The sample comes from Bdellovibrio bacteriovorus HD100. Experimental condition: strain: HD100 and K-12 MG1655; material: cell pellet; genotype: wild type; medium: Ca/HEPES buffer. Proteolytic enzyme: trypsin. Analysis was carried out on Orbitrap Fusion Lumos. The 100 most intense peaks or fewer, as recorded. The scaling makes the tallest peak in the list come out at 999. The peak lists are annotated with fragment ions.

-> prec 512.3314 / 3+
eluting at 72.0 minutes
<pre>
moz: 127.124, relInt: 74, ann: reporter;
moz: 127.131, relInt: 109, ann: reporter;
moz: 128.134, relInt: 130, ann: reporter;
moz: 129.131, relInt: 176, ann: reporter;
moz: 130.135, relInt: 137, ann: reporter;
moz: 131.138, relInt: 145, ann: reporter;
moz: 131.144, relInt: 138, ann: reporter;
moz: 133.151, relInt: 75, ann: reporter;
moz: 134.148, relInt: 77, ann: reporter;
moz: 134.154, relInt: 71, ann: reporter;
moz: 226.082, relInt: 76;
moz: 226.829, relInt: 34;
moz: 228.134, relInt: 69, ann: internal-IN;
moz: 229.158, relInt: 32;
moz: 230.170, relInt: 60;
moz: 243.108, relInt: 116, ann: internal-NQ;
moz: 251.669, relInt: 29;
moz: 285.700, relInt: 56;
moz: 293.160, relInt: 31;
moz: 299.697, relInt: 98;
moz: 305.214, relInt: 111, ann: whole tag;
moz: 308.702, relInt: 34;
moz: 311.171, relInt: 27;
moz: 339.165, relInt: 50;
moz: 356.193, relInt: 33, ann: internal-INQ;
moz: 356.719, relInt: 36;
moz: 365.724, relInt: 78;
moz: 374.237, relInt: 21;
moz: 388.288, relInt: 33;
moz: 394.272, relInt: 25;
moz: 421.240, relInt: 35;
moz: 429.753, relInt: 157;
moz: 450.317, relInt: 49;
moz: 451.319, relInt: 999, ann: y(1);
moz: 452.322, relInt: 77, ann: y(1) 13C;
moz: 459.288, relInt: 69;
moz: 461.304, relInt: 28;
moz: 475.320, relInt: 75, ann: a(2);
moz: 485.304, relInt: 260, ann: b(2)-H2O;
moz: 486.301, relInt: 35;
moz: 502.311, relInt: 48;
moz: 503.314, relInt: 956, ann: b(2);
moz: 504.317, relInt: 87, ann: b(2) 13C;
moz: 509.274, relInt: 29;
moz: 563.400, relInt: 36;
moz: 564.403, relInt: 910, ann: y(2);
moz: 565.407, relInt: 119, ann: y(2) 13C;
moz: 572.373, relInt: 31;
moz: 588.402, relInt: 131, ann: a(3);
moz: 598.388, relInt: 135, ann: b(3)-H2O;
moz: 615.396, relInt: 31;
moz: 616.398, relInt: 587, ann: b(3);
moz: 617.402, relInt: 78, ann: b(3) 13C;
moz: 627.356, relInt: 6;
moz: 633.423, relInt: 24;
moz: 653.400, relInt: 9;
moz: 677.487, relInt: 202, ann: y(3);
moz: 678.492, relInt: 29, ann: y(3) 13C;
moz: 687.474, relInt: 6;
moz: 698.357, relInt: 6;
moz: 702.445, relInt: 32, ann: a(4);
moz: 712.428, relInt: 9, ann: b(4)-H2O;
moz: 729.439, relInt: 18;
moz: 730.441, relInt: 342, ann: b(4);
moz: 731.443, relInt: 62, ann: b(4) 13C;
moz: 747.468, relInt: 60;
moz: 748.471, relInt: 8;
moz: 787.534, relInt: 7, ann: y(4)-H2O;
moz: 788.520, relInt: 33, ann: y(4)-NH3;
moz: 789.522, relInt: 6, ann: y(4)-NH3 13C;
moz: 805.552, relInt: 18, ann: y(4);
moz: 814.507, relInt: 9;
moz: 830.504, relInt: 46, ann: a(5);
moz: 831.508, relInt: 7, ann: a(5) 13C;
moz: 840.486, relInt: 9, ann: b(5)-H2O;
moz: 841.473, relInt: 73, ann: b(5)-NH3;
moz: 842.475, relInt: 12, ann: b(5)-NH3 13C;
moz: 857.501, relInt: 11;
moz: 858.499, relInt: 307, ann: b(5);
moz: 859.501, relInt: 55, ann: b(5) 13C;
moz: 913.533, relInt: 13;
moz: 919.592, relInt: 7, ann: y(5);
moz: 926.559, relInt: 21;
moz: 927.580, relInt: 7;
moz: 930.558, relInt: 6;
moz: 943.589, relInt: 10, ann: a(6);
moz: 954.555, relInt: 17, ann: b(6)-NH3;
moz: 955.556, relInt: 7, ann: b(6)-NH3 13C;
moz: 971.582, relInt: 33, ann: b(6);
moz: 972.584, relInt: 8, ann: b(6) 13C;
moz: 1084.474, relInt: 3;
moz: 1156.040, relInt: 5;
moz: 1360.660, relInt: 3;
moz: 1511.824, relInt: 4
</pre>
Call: (+304.21)-PTINQLIK(+304.21)
Confidence: secure, 99%
Not ruled out: n/a
PTMs: a TMTpro tag on the N-terminus and a TMTpro tag on K8; Theoretical neutral mass: 1533.9740 Da; Backbone bonds with an ion: 6 of 7; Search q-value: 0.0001; From protein: Small ribosomal subunit protein uS12 (rpsL, Q6MJ11); Position in protein: 2-9; Precursor neutral mass: 1533.972 Da